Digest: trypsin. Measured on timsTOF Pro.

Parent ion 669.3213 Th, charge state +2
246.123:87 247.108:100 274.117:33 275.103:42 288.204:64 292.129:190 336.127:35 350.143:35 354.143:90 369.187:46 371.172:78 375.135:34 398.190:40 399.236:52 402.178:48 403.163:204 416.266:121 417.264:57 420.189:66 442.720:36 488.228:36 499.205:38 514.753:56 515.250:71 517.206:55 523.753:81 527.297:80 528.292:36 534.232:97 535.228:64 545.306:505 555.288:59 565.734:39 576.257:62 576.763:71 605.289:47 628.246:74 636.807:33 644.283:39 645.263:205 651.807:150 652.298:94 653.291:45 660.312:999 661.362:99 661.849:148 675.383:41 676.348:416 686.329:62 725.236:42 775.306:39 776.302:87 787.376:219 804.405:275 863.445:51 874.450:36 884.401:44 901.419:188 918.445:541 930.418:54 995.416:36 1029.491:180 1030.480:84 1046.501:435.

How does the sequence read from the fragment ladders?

The neutral mass calculated from the precursor m/z 669.3213 and charge 2+ is 1336.628 Da.

The y ions, taken from the C-terminus, build up from water plus a proton (19.018):
y2 288.204: +269.186 = perhaps L/I + R (order unknown)
y3 416.266: +128.062 = Q
y4 545.306: +129.040 = E
y5 676.348: +131.042 = M
y6 804.405: +128.057 = Q
y7 918.445: +114.040 = N
y8 1046.501: +128.056 = Q
MH+ exceeds the last y ion by 291.13, corresponding to perhaps Q + Y (order unknown)

b ladder (N-terminus first), start = proton (1.007):
b2 292.129: +291.122 = perhaps Q + Y (order unknown)
b3 420.189: +128.060 = Q
b4 534.232: +114.043 = N

Putting the steps together: <291.122>QNQMEQ<269.186>. This is not a full sequence.

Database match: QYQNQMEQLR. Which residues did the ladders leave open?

The gap of 291.122 is QY, calculated 291.122.
The gap of 269.186 is LR, calculated 269.185.
Peptide mass: 1336.619 Da (calculated).

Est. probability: 0.99
Explained peaks: y2 (288.204); y3 (416.266); y4 (545.306); y5 (676.348); y6 (804.405); y7 (918.445); y8 (1046.501); y8++ (523.753); y9++ (605.289); b2 (292.129); b3 (420.189); b4 (534.232); y3-NH3 (399.236); y4-H2O (527.297); y6-NH3 (787.376); y7-NH3 (901.419); y8-NH3 (1029.491); y8-H2O++ (514.753); y8-NH3++ (515.250); b2-H2O (274.117); b2-NH3 (275.103); b3-H2O (402.178); b3-NH3 (403.163); b4-NH3 (517.206); b5-H2O (644.283); b5-NH3 (645.263); b6-NH3 (776.302); p-H2O++ (660.312)